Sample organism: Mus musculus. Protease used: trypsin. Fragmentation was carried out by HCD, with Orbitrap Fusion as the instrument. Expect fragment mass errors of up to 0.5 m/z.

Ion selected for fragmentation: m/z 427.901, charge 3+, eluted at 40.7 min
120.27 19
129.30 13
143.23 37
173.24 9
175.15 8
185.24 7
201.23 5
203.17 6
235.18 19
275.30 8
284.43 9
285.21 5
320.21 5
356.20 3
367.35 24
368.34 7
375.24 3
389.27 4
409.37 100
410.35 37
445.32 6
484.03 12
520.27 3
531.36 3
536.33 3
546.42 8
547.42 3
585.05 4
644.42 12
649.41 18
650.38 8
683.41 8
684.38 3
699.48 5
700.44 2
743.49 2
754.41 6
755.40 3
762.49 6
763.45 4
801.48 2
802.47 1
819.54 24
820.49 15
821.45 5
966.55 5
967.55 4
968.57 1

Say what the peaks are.
  275.30 y2
  445.32 y4
  546.42 y5
  649.41 y6
  762.49 y7
  819.54 y8
  966.55 y9
  484.03 y9(2+)
  585.05 y11(2+)
  201.23 b2
  520.27 b5
  173.24 a2
  120.27 immonium F
  547.42 y5+i
  650.38 y6+i
  763.45 y7+i
  820.49 y8+i
  967.55 y9+i

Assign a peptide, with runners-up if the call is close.
- LSDFGLCTGLKK: 99%

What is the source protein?
Serine/threonine-protein kinase 38 (Stk38, Q91VJ4), residues 228 to 239 (not unique: other genes encoding it, 1).